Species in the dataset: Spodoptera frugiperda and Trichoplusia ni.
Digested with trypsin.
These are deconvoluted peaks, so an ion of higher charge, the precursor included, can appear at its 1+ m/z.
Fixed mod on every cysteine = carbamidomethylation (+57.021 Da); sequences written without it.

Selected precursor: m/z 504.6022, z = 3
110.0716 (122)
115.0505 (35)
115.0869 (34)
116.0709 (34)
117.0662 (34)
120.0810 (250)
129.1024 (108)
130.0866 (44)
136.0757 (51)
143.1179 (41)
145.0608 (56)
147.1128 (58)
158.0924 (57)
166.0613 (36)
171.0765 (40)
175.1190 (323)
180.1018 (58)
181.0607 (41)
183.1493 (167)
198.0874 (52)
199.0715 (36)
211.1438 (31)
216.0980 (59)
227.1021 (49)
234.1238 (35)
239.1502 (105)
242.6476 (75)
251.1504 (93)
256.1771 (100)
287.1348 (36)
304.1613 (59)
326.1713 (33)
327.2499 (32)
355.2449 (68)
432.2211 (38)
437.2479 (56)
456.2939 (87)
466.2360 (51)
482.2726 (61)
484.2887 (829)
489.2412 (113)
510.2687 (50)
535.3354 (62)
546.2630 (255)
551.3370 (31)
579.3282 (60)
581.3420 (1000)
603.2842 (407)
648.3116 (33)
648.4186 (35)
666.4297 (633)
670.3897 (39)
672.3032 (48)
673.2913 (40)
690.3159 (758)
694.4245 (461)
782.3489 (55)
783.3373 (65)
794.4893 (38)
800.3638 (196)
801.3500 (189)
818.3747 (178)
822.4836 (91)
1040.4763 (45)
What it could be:
1. VRVEPIQSGGGQER (prob. 0.99)
Monoisotopic mass: 1510.7852 Da
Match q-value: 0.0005
Measured neutral mass: 1510.785 Da
Order not fixed by the main ion series: V1-R2
Annotation: 115.0505 [internal-GG], 117.0662 [internal-SG-CO], 120.0810 [b2-NH3 2+], 145.0608 [internal-SG], 158.0924 [y1-NH3], 175.1190 [y1], 183.1493 [internal-PI-CO], 198.0874 [internal-QS-H2O], 211.1438 [internal-PI], 216.0980 [internal-QS], 227.1021 [internal-EP], 239.1502 [b2-NH3], 242.6476 [b4 2+], 256.1771 [b2], 287.1348 [y2-NH3], 304.1613 [y2], 326.1713 [internal-VEP], 327.2499 [a3], 355.2449 [b3], 432.2211 [y3], 456.2939 [a4], 466.2360 [y9 2+], 482.2726 [internal-RVEP], 484.2887 [b4], 489.2412 [y4], 546.2630 [y5], 581.3420 [b5], 603.2842 [y6], 666.4297 [a6], 672.3032 [y7-H2O], 673.2913 [y7-NH3], 690.3159 [y7], 694.4245 [b6], 794.4893 [a7], 800.3638 [y8-H2O], 801.3500 [y8-NH3], 818.3747 [y8], 822.4836 [b7]